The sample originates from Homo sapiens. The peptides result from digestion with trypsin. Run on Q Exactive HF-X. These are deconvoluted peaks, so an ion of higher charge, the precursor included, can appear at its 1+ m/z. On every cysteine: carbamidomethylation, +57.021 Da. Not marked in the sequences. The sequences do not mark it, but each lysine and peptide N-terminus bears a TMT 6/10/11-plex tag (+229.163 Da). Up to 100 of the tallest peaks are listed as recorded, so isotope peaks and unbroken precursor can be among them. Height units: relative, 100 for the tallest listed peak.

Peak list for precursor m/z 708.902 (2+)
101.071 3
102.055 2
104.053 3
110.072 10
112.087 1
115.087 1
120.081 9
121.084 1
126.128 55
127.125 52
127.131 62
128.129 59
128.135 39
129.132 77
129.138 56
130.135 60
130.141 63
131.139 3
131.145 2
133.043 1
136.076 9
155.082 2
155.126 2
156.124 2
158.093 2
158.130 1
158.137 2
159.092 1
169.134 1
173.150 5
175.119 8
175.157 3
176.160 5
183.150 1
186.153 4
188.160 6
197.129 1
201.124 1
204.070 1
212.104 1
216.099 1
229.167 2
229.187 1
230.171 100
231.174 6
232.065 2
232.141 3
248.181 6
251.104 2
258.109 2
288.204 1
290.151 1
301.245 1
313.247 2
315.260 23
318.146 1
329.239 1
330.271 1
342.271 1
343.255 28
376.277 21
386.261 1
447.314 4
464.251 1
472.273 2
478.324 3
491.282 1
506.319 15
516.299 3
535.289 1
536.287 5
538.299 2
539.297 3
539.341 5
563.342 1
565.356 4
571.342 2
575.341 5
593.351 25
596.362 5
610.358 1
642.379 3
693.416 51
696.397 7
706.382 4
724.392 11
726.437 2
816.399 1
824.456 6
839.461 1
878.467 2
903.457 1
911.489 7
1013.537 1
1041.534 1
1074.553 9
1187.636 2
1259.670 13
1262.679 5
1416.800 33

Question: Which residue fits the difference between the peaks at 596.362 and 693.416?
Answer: Subtraction gives 97.054, which matches the residue mass of proline (P) (97.053).

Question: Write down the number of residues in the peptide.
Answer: Peptide length = 8 residues.

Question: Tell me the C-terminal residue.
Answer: It is lysine (K).

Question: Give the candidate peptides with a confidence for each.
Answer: IYSMPGYK
ID confidence: very high, 99%

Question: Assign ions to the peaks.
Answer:
104.053 → immonium M
126.128 → reporter ion
127.125 → reporter ion
127.131 → reporter ion
128.129 → reporter ion
128.135 → reporter ion
129.132 → reporter ion
129.138 → reporter ion
130.135 → reporter ion
130.141 → reporter ion
131.139 → reporter ion
131.145 → reporter ion
136.076 → immonium Y
155.082 → int PG
230.171 → intact tag
231.174 → intact tag isotope
251.104 → int YS
315.260 → a1
318.146 → int PGY
343.255 → b1
376.277 → y1
478.324 → a2
506.319 → b2
539.341 → y2
565.356 → a3
575.341 → b3-H2O
593.351 → b3
596.362 → y3
693.416 → y4
696.397 → a4
706.382 → b4-H2O
724.392 → b4
824.456 → y5
878.467 → b6
911.489 → y6
1013.537 → a7
1041.534 → b7
1074.553 → y7
1416.800 → precursor

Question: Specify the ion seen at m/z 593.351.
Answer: That peak, m/z 593.351, is b3: the first 3 residues (IYS), charge 1+.

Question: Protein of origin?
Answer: Twinfilin-2 (TWF2, Q6IBS0), residues 256 to 263.